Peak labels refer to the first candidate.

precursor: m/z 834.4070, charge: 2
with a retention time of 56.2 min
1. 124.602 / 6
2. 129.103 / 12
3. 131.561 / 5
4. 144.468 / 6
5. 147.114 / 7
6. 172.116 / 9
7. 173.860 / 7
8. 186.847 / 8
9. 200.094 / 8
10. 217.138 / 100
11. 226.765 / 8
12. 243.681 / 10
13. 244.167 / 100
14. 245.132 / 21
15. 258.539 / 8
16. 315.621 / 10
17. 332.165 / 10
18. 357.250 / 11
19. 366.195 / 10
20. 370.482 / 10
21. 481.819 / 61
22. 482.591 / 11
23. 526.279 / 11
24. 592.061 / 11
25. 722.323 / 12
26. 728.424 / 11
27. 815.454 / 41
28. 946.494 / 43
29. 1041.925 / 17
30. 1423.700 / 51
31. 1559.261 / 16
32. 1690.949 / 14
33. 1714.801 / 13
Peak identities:
  129.10 y1-H2O
  147.11 y1
  217.14 a2
  244.17 y2
  245.13 b2
  332.17 b3
  357.25 y3
  722.32 b6
  728.42 y6
  815.45 y7
  946.49 y8
  1423.70 y12
ID: MLSENFMSLQ(deam)EIPK (secure, 99%)
Modifications: deamidation on Q10 | Monoisotopic mass: 1666.7946 Da | Explained intensity: 62% | Cleavages seen: 8 of 13 | Organism: Homo sapiens

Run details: Source species: Homo sapiens. Digestion was done with trypsin. Precursors were fragmented using HCD.